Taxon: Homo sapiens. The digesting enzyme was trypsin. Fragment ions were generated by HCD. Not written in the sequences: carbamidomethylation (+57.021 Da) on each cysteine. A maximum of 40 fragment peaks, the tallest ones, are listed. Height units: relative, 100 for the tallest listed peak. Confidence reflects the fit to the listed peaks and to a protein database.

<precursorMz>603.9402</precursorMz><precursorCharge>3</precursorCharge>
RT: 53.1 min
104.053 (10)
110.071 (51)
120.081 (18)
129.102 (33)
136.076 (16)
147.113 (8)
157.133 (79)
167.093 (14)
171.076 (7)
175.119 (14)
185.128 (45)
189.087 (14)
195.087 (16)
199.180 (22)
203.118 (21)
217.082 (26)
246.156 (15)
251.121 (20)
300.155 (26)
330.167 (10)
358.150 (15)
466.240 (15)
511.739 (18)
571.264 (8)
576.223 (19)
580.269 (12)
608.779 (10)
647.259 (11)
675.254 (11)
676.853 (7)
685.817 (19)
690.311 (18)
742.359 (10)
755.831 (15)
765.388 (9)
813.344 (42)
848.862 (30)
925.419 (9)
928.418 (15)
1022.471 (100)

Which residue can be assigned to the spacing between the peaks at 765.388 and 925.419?
Spacing 160.031 -> cysteine (C) with carbamidomethylation, residue mass 160.031.

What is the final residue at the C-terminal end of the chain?
R (arginine).

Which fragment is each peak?
m/z 175.12: y1 +R
m/z 246.16: y2 +A
m/z 466.24: y4 +YG
m/z 765.39: y7 +GLE
m/z 925.42: y8 +C
m/z 1022.47: y9 +P
m/z 511.74: y9++
m/z 580.27: y10++ +H
m/z 608.78: y11++ +G
m/z 690.31: y12++ +Y
m/z 755.83: y13++ +M
m/z 813.34: y14++ +D
m/z 848.86: y15++ +A
m/z 185.13: b2 +LA
m/z 300.16: b3 +D
m/z 571.26: y10-H2O++
m/z 157.13: a2
m/z 167.09: int. GH-CO
m/z 195.09: int. GH
m/z 358.15: int. YGH
m/z 104.05: imm M
m/z 110.07: imm H
m/z 136.08: imm Y

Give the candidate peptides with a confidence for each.
LADMYGHPCGLEYGAR
Match confidence: very strong

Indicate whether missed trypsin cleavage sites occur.
No site was missed.

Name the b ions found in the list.
b2 and b3.